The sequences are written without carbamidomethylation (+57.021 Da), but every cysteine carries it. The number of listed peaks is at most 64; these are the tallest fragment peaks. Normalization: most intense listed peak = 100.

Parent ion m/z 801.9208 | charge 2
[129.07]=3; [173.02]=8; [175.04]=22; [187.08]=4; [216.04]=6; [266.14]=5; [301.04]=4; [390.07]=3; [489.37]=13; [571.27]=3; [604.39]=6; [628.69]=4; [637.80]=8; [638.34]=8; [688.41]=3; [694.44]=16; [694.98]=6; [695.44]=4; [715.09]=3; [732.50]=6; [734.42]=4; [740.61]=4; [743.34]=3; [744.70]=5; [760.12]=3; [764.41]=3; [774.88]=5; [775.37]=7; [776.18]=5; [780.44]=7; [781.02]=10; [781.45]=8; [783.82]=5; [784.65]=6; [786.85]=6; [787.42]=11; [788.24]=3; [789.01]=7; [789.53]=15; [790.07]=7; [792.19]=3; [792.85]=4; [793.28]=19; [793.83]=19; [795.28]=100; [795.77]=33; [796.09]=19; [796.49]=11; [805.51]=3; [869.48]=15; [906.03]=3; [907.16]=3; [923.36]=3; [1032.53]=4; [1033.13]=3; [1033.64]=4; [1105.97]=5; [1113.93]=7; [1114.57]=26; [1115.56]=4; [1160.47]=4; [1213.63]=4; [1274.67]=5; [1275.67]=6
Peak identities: 175.04 = y1, 390.07 = y3, 489.37 = y4, 604.39 = y5, 732.50 = y6, 869.48 = y7, 1032.53 = y8, 1274.67 = y10, 637.80 = y10 2+, 694.44 = y11 2+, 216.04 = b2, 571.27 = b5, 734.42 = b6, 1114.57 = b9, 1213.63 = b10, 793.83 = p-NH3 2+, 1115.56 = b9 isotope
Likeliest peptide: SQLNQYHKDVSKR (confidence 0.99)
Monoisotopic mass: 1601.8274 Da; Mass error: -0.2 ppm; Bond coverage: 9 of 12; Protein: Protein POF1B (POF1B, Q8WVV4); Position in protein: 480-492; Species: Homo sapiens; Observed mass: 1601.827 Da; Residues the ladder does not order: S1-Q2, N4-Q5, S11-K12

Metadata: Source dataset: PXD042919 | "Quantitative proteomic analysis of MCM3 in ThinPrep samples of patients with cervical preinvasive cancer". Sample species: Homo sapiens. The sample: material: cervical cytology cells (ThinPrep liquid-based sample); method: Orbitrap Fusion, DDA. The digestion used trypsin. Fragments were measured at unit resolution, so match them within 0.5 m/z.